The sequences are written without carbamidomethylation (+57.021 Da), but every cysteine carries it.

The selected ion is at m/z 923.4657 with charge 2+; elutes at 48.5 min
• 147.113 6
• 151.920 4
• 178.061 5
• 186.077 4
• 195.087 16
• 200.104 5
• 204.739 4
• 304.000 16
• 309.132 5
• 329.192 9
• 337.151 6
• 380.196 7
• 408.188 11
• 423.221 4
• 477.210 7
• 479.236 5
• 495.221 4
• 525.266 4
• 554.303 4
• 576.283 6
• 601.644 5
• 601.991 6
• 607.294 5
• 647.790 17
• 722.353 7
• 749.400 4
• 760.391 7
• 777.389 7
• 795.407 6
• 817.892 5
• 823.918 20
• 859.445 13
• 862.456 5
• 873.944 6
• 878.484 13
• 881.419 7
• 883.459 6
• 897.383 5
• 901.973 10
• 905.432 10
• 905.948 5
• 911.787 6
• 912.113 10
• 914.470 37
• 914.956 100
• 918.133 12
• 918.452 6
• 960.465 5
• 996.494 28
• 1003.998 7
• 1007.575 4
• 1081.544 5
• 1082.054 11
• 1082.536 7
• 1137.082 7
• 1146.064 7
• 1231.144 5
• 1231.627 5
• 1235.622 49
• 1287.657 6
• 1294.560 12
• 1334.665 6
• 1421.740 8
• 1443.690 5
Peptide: QAGPASVPLKSEEEFEK
Est. probability: 99%
Next best: n/a
Mods: none
Chemical formula: C81H128N20O29
Precursor error: +0.7 ppm
Cleavages seen: 9 of 16
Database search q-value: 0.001
Order taken from the database: P4-A5, P8-K10, S11-E14, F15-E16
Ions assigned: 147.113 -> y1, 200.104 -> b2, 337.151 -> b4-NH3, 408.188 -> b5-NH3, 423.221 -> y3, 495.221 -> b6-NH3, 777.389 -> b15-NH3²⁺, 795.407 -> y14²⁺, 823.918 -> y15²⁺, 859.445 -> y16²⁺, 897.383 -> y7, 914.470 -> precursor-H2O²⁺, 914.956 -> precursor-NH3²⁺, 1235.622 -> y10, 1334.665 -> y11, 1421.740 -> y12

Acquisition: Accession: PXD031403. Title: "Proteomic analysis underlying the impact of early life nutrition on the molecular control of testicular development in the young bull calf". The sample analysed here came from Bos taurus. Conditions of this sample: material: testes parenchyma. Proteins were digested with trypsin. The fragmentation method was HCD, and the measurements were made on Q Exactive.